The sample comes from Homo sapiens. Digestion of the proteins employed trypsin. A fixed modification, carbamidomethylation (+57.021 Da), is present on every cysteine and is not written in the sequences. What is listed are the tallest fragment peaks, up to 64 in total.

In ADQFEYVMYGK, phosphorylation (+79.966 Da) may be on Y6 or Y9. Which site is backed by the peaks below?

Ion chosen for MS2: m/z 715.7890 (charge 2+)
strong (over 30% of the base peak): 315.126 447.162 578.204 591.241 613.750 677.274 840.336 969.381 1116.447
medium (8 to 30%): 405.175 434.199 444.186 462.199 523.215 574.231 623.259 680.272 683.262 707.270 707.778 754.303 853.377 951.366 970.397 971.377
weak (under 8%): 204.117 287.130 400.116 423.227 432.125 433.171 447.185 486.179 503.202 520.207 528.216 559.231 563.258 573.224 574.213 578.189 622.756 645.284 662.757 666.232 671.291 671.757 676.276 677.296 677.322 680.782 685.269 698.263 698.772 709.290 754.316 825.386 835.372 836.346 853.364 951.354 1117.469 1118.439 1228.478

Assigned site Y9: ADQFEYVMY(+79.97)GK. The observation of y3 at 447.162, y4 at 578.204 and y5 at 677.274 is consistent with Y9 and inconsistent with Y6.

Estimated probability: 0.99
Interpreted peaks:
- 578.204: y4
- 840.336: y6
- 677.274: y5
- 969.381: y7
- 1116.447: y8
- 591.241: b5
- 315.126: b3
- 613.750: y9-H2O²⁺
- 447.162: y3
- 951.366: y7-H2O
- 462.199: b4
- 754.303: b6
- 680.272: y10²⁺
- 405.175: int(QFE)
- 853.377: b7
- 623.259: y9²⁺ 13C
- 444.186: b4-H2O
- 707.270: precursor-NH3²⁺
- 622.756: y9²⁺
- 573.224: b5-H2O
- 520.207: int(DQFE)
- 574.213: b5-NH3
- 671.757: y10-NH3²⁺
- 836.346: b7-NH3